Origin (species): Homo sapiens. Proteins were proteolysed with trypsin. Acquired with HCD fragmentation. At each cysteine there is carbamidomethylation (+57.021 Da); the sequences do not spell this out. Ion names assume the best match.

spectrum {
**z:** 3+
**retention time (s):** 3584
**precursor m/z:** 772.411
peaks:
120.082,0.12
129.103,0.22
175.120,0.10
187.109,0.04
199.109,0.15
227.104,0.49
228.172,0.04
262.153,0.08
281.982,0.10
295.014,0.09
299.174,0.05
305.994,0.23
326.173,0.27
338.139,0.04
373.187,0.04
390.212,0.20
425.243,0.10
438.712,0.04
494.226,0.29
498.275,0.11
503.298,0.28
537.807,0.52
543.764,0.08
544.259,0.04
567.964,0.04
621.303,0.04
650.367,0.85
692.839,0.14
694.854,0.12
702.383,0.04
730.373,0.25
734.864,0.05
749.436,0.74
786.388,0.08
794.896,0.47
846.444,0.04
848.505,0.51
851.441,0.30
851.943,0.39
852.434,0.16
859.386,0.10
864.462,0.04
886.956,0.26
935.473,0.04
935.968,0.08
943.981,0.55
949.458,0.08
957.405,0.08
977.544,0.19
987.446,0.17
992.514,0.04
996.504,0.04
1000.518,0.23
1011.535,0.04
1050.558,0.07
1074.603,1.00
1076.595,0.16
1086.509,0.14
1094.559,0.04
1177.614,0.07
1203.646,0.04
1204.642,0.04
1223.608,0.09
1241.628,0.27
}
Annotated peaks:
175.120 y1
262.153 y2
390.212 y3
503.298 y4
650.367 y5
749.436 y6
848.505 y7
977.544 y8
1074.603 y9
537.807 y9++
1203.646 y10
228.172 b2
864.462 b8
1011.535 b9
1241.628 b11
373.187 y3-NH3
846.444 b8-H2O
1094.559 b10-H2O
1177.614 b11-CH4SO
1223.608 b11-H2O
199.109 int(EP-CO)
227.104 int(EP)
326.173 int(PEV)
425.243 int(PEVV)
120.082 imm F
1204.642 y10 isotope
Shortlist:
1) VKSISM(+15.99)TTFTEPEVVFLQSR (very strong, 99%)
Calculated monoisotopic mass: 2314.1879 Da
Explained intensity: 54%
Bond coverage: 13 of 19
Organism: Homo sapiens
Neutral mass: 2314.211 Da